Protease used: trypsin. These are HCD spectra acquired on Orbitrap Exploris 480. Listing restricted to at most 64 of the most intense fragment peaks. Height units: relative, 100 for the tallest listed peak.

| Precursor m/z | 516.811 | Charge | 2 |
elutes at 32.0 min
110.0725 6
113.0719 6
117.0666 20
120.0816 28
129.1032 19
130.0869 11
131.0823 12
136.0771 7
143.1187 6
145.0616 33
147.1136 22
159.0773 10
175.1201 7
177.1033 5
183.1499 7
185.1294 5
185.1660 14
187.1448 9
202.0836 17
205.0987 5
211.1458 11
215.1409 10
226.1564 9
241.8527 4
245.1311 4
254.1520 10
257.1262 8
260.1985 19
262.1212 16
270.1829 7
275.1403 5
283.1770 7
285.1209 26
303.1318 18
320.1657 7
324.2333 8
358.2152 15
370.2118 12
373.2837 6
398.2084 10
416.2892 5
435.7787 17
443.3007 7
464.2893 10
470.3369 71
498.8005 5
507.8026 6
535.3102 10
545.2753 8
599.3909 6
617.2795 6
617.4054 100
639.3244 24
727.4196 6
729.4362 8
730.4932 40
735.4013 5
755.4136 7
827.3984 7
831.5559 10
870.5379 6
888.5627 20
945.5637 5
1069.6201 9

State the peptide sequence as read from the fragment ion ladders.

Precursor record: m/z 516.811 | charge 2+ | neutral mass 1031.607 Da.

y series from the C-terminal end, starting value H2O + H+ (19.018):
y1 147.1136: +128.0958 = K
y2 260.1985: +113.0849 = L/I
y3 373.2837: +113.0852 = L/I
y4 470.3369: +97.0532 = P
y5 617.4054: +147.0685 = F
y6 730.4932: +113.0878 = L/I
y8 888.5627: +158.0695 = a gap consistent with A + S, or G + T
Gap between the last y ion and the whole peptide (MH+): 144.05 = a gap consistent with G + S

Series: b; read from: N-terminus; start: a proton (1.007):
b2 145.0616: +144.0543 = a gap consistent with G + S
b3 202.0836: +57.0220 = G
b4 303.1318: +101.0482 = T

From these steps alone: [144.0543 Da]GTLFPLLK. L = Leu or Ile.

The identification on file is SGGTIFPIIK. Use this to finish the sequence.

SG accounts for the 144.0543 gap (calc. 144.053).
Total: 1031.602 Da calculated, 1031.607 Da from the precursor.

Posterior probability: 99%
Identified fragments:
y_5	617.4054
y_4	470.3369
y_6	730.4932
b_2	145.0616
immonium F	120.0816
b_4-H2O	285.1209
y_1	147.1136
y_8	888.5627
a_2	117.0666
y_1-H2O	129.1032
y_2	260.1985
b_4	303.1318
y_8-H2O²⁺	435.7787
b_3	202.0836
int. IFP	358.2152
int. GT-CO	131.0823
y_1-NH3	130.0869
int. PI	211.1458
y_9-H2O²⁺	464.2893
int. GT	159.0773
b_5-H2O	398.2084
int. TI	215.1409
int. TI-CO	187.1448
b_6-H2O	545.2753
b_8-H2O	755.4136
int. PI-CO	183.1499
y_3	373.2837
p-H2O²⁺	507.8026
int. FP	245.1311